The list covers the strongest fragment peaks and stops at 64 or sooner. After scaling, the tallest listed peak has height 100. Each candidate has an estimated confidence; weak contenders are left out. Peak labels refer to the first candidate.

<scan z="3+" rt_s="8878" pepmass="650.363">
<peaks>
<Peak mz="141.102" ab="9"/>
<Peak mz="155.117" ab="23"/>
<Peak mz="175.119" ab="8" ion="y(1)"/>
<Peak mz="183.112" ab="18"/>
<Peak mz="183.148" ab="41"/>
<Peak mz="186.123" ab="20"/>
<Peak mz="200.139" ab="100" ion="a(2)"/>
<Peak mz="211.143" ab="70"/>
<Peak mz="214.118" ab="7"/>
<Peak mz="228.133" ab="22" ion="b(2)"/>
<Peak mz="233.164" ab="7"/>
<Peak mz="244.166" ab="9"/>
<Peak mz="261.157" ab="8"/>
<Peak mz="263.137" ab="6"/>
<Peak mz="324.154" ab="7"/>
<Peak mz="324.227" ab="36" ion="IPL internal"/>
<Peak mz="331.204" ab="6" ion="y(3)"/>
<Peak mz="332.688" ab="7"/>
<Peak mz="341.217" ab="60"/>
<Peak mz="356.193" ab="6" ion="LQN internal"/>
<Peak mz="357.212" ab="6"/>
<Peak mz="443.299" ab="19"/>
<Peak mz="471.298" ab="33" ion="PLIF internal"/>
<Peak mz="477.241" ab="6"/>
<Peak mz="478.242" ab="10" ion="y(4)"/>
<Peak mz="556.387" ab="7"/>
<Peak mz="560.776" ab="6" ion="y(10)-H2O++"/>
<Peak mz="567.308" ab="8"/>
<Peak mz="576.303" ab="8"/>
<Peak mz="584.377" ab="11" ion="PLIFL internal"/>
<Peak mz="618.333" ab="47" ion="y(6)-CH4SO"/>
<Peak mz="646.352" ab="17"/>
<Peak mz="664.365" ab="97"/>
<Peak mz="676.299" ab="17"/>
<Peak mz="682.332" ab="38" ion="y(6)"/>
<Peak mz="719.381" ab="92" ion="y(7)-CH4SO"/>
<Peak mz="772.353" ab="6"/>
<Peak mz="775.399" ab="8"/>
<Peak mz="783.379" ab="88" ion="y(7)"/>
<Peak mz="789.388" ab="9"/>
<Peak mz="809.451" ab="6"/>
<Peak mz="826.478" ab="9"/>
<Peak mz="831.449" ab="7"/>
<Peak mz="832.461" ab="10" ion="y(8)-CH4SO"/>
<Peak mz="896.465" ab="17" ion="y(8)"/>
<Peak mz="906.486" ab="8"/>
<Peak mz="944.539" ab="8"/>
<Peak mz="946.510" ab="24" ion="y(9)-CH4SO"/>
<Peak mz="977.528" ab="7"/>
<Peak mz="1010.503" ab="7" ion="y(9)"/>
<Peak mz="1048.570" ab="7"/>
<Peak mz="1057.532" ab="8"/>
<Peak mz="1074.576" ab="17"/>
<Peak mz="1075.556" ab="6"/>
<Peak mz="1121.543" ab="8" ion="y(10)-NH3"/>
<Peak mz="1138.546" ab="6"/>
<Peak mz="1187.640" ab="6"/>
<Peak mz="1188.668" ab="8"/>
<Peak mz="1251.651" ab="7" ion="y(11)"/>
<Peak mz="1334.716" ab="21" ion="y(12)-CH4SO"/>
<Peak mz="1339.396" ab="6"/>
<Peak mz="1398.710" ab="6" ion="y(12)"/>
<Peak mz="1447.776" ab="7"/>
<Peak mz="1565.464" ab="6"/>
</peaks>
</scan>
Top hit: NIPLIFLQNITGFM[+15.9949]VGR (98%)
Modifications: oxidation on M14
Elemental formula: C90H145N23O23S
Matched intensity: 49%
From protein: E6.4.1.4B (MEDL_6467, A0A8S3QBH6)
Protein positions: 103-119
Measured neutral mass: 1948.067 Da

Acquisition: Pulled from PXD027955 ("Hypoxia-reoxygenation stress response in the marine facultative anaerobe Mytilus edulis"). Source organism: Mytilus edulis. Sample conditions: material: digestive gland mitochondria; extract: phosphoprotein enrichment; treatment: normoxic control. Digestion was done with trypsin. Data were collected on Q Exactive.